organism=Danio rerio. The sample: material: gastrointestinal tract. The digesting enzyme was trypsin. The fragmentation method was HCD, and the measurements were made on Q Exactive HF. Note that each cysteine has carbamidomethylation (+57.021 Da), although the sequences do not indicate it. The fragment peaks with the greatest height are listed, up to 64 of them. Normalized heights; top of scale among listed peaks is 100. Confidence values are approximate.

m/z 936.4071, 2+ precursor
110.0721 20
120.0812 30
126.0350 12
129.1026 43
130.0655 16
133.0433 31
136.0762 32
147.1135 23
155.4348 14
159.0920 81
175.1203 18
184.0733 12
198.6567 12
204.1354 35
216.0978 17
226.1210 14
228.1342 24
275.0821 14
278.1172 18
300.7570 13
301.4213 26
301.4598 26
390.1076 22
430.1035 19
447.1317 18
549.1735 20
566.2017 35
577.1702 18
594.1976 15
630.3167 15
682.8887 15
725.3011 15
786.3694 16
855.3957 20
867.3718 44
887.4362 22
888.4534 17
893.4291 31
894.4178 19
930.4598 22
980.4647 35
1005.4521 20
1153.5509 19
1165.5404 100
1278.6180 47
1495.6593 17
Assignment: CNDGFIGQLCECTIGK
Conf.: 99%
Other candidates: nothing close
Modifications: only the fixed ones; Formula: C76H122N22O27S3; Calculated monoisotopic mass: 1870.8012 Da; Precursor mass error: -0.8 ppm; Cleavages seen: 9 of 15; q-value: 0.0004; Residues the ladder does not order: C1-N2, G7-Q8, C10-I14
Annotation:
110.0721 20 ?
120.0812 30 Imm-F
126.0350 12 ?
129.1026 43 y1-H2O+
130.0655 16 ?
133.0433 31 a1+
136.0762 32 ?
147.1135 23 y1+
155.4348 14 ?
159.0920 81 ?
175.1203 18 ?
184.0733 12 ?
198.6567 12 ?
204.1354 35 y2+
216.0978 17 ?
226.1210 14 ?
228.1342 24 ?
275.0821 14 b2+
278.1172 18 ?
300.7570 13 ?
301.4213 26 ?
301.4598 26 ?
390.1076 22 b3+
430.1035 19 b4-NH3+
447.1317 18 b4+
549.1735 20 ?
566.2017 35 a5+
577.1702 18 b5-NH3+
594.1976 15 b5+
630.3167 15 ?
682.8887 15 ?
725.3011 15 ?
786.3694 16 ?
855.3957 20 ?
867.3718 44 y7+
887.4362 22 ?
888.4534 17 ?
893.4291 31 ?
894.4178 19 ?
930.4598 22 ?
980.4647 35 y8+
1005.4521 20 b9+
1153.5509 19 ?
1165.5404 100 y10+
1278.6180 47 y11+
1495.6593 17 ?